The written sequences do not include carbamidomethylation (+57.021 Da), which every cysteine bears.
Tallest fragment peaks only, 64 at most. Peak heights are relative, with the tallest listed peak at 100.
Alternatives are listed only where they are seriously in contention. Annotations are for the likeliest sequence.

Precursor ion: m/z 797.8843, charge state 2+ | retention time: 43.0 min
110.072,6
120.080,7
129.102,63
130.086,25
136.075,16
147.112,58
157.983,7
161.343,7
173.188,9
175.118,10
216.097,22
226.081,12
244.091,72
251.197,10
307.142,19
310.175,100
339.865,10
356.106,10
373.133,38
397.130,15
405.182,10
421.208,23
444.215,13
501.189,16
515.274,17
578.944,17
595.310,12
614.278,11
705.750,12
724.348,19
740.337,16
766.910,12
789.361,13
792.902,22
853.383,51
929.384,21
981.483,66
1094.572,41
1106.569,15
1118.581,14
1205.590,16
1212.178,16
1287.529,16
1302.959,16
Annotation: 129.10: y1-H2O, 130.09: y1-NH3, 136.08: immonium Y, 147.11: y1, 216.10: a2, 226.08: b2-H2O, 244.09: b2, 310.18: y2, 356.11: b3-NH3, 373.13: b3, 421.21: y3-H2O, 501.19: b4, 595.31: y5, 614.28: b5, 724.35: y6, 789.36: parent-NH3++, 853.38: y7, 981.48: y8, 1094.57: y9, 1205.59: y10-NH3
Assignment: NEEQLKEEGVEYK
P(correct): 99%
Monoisotopic mass: 1593.7522 Da; Precursor mass error: +1.1 ppm; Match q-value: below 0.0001; Neutral mass: 1593.754 Da; Residues whose order the peaks leave open: N1-E2, G9-E11

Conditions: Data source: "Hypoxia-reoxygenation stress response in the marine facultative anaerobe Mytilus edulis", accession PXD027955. The sample analysed here came from Mytilus edulis. Sample conditions: material: digestive gland mitochondria; extract: phosphoprotein enrichment; treatment: hypoxia-reoxygenation (10 min anoxia, 15 min reoxygenation). Digestion: trypsin. The measurements were made on Q Exactive.